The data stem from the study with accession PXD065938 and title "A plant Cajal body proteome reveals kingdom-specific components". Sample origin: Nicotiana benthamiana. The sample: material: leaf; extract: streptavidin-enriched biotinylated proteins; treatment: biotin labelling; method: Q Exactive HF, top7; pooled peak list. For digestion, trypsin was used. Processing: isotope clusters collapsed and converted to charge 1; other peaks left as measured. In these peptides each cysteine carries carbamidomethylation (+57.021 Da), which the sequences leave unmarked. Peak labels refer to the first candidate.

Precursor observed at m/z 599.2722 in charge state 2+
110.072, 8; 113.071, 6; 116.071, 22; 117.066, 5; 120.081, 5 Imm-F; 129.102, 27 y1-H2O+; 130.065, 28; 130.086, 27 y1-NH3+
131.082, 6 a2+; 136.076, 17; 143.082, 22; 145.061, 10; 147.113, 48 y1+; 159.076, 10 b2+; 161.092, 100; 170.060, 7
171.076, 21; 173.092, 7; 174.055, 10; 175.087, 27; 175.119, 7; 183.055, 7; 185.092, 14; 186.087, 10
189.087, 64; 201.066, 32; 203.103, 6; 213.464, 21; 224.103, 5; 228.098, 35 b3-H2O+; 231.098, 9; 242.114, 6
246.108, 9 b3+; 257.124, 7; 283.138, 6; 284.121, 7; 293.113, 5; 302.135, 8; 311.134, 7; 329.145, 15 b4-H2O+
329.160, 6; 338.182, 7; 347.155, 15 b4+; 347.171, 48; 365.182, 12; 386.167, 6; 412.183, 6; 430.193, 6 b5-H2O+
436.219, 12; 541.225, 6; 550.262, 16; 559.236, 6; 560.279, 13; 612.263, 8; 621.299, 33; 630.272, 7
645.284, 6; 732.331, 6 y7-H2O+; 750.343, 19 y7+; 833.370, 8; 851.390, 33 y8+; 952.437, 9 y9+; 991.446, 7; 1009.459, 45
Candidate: TGSTTDGFGNP(+15.99)K
Match confidence: 35%